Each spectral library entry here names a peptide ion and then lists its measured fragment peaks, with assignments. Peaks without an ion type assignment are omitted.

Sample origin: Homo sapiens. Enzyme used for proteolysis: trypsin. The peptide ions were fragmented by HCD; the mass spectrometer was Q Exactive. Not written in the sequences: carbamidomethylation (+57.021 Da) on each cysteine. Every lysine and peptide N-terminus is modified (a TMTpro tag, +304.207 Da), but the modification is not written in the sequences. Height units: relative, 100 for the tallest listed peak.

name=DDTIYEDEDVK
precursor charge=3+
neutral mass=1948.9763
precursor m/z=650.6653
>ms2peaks
	(102.055 15) "Imm-E"
	(136.076 100) "Imm-Y"
	(199.071 6) "internal DT-H2O"
	(217.082 8) "internal DT"
	(227.066 11) "internal ED-H2O"
	(245.076 17) "internal ED"
	(265.118 13) "internal YE-CO"
	(293.113 14) "internal YE"
	(305.214 8) "whole tag"
	(342.093 2) "internal DED-H2O"
	(360.103 7) "internal DED"
	(408.140 10) "internal YED"
	(420.241 12) "b1"
	(451.319 86) "y1"
	(535.268 32) "b2"
	(550.388 26) "y2"
	(592.287 7) "y7-H2O++"
	(608.320 6) "a3"
	(618.305 14) "b3-H2O"
	(636.315 70) "b3"
	(665.414 17) "y3"
	(721.404 22) "a4"
	(731.389 9) "b4-H2O"
	(749.399 75) "b4"
	(776.446 2) "y4-H2O"
	(794.457 4) "y4"
	(884.467 4) "a5"
	(909.483 5) "y5"
	(912.462 13) "b5"
	(1041.505 4) "b6"
	(1156.531 3) "b7"
	(1400.603 2) "b9"
Confidence in the match: 99%